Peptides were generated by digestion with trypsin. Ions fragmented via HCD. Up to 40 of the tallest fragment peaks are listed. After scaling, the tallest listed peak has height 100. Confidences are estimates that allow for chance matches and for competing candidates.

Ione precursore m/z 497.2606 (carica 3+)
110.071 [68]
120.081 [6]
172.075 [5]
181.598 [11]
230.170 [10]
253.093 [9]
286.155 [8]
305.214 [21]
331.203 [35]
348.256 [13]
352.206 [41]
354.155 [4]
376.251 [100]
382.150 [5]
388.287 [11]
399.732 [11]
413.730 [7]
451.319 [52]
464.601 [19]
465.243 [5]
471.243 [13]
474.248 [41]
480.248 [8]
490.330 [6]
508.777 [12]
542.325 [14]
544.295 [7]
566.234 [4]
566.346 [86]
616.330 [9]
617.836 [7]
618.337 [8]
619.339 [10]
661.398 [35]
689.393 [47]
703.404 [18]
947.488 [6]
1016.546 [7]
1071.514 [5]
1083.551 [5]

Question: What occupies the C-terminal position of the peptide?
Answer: K = lysine.

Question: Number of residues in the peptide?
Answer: The peptide has 7 residues.

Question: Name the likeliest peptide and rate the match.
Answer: {"[TMTpro]-APS[Phospho]FHDK[TMTpro]": "99%"}

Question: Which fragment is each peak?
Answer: 451.319 [y1], 566.346 [y2], 703.404 [y3], 352.206 [y3^2], 376.251 [b1], 1016.546 [y6-98], 508.777 [y6-98^2], 542.325 [b3-98], 689.393 [b4-98], 413.730 [b5-98^2], 471.243 [b6-98^2], 348.256 [a1], 464.601 [parent-98^3], 253.093 [int(HD)], 110.071 [H immonium], 120.081 [F immonium], 305.214 [intact tag]

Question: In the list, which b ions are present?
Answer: b1.

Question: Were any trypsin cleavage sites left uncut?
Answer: Missed sites: 0.

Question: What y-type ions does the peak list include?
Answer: y1, y2 and y3.